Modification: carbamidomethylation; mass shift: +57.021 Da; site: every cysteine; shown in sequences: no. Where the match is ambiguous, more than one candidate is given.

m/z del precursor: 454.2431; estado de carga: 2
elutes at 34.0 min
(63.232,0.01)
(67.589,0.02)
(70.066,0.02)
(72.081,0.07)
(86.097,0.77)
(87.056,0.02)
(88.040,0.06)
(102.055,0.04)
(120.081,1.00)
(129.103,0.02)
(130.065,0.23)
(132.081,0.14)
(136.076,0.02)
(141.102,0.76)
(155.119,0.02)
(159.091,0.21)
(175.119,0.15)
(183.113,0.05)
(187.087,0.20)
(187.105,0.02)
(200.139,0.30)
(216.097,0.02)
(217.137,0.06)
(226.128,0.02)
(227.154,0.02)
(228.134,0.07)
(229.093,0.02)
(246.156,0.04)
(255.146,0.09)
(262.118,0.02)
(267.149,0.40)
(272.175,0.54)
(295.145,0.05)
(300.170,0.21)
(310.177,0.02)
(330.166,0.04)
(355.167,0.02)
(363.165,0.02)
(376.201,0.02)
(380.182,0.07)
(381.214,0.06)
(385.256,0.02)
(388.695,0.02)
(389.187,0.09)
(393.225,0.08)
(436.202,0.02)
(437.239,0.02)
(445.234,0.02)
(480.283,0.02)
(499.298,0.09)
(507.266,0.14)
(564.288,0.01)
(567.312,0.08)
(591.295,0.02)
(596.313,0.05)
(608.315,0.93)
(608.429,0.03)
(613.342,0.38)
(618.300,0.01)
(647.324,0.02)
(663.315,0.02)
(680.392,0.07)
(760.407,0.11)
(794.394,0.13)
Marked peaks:
* 175.119 = y1 +R
* 246.156 = y2 +A
* 393.225 = y3 +F
* 507.266 = y4 +N
* 608.315 = y5 +T
* 794.394 = y6 +W
* 300.170 = b2 +LW
* 376.201 = y3-NH3
* 388.695 = y6-H2O²⁺
* 389.187 = y6-NH3²⁺
* 272.175 = a2
* 445.234 = prec-H2O²⁺
* 216.097 = int TN
* 262.118 = int NF
* 363.165 = int TNF
* 86.097 = imm L/I
* 87.056 = imm N
* 120.081 = imm F
* 159.091 = imm W
Best match: LWTNFAR
Reliability: confident
Mods: none
Precursor mass error: +0.5 ppm
Intensity explained: 53%
Backbone bonds with an ion: 6 of 6
Order not fixed by the main ion series: none

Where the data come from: Taxon: Psylliodes chrysocephalus. Recorded for this sample: material: whole body, adult females (pool of 4). Digestion was done with trypsin. The fragmentation method was HCD, and the measurements were made on Q Exactive.